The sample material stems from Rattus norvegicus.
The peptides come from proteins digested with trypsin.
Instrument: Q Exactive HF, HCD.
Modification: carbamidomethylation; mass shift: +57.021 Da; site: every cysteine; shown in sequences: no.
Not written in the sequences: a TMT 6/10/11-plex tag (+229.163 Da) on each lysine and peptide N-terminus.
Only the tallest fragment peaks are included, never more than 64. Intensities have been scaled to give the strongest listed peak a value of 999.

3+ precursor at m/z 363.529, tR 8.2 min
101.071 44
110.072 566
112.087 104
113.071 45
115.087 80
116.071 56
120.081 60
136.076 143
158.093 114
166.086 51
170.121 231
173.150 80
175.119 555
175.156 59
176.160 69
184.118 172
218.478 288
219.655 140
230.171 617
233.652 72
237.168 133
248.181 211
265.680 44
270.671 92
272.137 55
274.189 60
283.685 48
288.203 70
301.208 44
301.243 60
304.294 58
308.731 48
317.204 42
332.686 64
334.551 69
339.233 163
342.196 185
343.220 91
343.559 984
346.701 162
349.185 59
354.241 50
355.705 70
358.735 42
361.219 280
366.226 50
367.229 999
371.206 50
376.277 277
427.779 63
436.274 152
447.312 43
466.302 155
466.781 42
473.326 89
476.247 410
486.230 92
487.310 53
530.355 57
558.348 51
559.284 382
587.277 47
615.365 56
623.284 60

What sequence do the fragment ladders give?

Given a precursor m/z of 363.529 and a charge of 3+, the neutral mass equals 1087.565 Da.

Beginning at water plus a proton (19.018), read the y ions from the C-terminus:
y1 175.119: +156.101 = R
y2 274.189: +99.070 = V
y3 361.219: +87.030 = S
y4 476.247: +115.028 = D
y5 623.284: +147.037 = M(+15.99)
Step from the final y ion to the whole peptide (MH+): 465.29 = maybe H + V, after taking off the terminal +229.16; order not shown

From the N-terminus, the b series, with one proton (1.007) as its origin:
b1 367.229: +366.222 = H with the terminal +229.16
b2 466.302: +99.073 = V

The matched peptide is HVM(+15.99)DSVR, calculated mass 1087.565 Da.

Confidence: 99%
Matched peaks: 175.119 y1, 274.189 y2, 361.219 y3, 476.247 y4, 623.284 y5, 367.229 b1, 184.118 b1++, 466.302 b2, 233.652 b2++, 158.093 y1-NH3, 559.284 y5-CH4SO, 339.233 a1, 342.196 precursor-CH4SO+++, 110.072 imm H, 112.087 imm R-NH3, 230.171 tag ion